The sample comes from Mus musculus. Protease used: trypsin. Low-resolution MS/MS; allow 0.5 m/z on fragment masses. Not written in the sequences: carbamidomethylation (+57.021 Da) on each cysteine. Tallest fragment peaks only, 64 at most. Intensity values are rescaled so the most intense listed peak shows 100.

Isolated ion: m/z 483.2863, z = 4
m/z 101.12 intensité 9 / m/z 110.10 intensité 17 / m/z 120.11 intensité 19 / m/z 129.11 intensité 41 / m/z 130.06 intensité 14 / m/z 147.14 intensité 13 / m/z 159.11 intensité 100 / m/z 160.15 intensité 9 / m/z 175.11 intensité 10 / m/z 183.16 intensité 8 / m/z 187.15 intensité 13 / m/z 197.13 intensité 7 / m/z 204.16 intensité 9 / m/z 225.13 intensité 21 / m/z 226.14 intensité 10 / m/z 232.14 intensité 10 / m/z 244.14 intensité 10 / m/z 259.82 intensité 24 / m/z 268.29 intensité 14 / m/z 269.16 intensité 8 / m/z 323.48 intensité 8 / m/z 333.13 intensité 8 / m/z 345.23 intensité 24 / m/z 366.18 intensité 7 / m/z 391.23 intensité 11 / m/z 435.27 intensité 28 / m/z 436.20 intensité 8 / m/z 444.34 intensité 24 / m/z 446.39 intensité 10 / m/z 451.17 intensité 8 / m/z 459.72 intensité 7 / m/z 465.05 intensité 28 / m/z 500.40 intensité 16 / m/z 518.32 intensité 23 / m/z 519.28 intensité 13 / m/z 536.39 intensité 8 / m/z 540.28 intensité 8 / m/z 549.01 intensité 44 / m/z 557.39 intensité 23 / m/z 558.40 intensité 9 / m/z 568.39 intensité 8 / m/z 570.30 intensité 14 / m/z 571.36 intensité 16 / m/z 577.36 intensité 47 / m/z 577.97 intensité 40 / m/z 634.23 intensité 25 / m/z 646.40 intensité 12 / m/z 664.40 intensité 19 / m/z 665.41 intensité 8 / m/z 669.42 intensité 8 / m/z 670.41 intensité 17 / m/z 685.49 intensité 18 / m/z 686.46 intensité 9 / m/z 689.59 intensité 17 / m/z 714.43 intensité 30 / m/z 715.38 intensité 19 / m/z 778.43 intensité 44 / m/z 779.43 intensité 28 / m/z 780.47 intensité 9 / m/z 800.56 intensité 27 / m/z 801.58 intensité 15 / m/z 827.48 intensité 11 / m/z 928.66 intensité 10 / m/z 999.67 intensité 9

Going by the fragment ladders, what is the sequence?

The neutral mass is 1929.116 Da for the 4+ precursor at m/z 483.2863.

y-ion ladder, read starting at the C-terminus, from H2O plus a proton (19.018):
y1 175.11: +156.09 = R
y2 232.14: +57.03 = G
y3 345.23: +113.09 = L/I
y4 444.34: +99.11 = V
y5 557.39: +113.05 = L/I
y6 685.49: +128.10 = K/Q
y7 800.56: +115.07 = D
y8 928.66: +128.10 = K/Q
y9 999.67: +71.01 = A
The whole peptide (MH+) lies 930.45 above the last y ion, matching unidentified residues

From the N-terminus, the b series, with one proton (1.007) as its origin:
b2 225.13: +224.12 = a gap (could be H + S, in either order)
b4 435.27: +210.14 = a gap (could be L/I + P, in either order)
b5 536.39: +101.12 = T
b6 664.40: +128.01 = K/Q

From b 664.40, y 999.67 and the neutral mass: 267.06 = unidentified residues

The steps fix (224.12 Da)(210.14 Da)T(K/Q)(267.06 Da)A(K/Q)D(K/Q)LVLGR, where a mass stands for residues that they leave open. I and L are not distinguished.

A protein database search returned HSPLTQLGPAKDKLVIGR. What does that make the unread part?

HS accounts for the 224.12 gap (calc. 224.091).
PL accounts for the 210.14 gap (calc. 210.137).
LGP accounts for the 267.06 gap (calc. 267.158).
Its calculated mass is 1929.116 Da, and the precursor gives 1929.116.

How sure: near certain
Explained peaks: 110.10 (imm(H)), 175.11 (y1), 197.13 (a2), 225.13 (b2), 232.14 (y2), 345.23 (y3), 366.18 (y10^3), 435.27 (b4), 436.20 (b4 isotope), 444.34 (y4), 459.72 (y13-H2O^3), 500.40 (y9^2), 518.32 (b5-H2O), 536.39 (b5), 549.01 (y10^2), 557.39 (y5), 558.40 (y5 isotope), 577.36 (y11^2), 634.23 (y12^2), 646.40 (b6-H2O), 664.40 (b6), 665.41 (b6 isotope), 685.49 (y6), 686.46 (y6 isotope), 800.56 (y7), 801.58 (y7 isotope), 928.66 (y8), 999.67 (y9)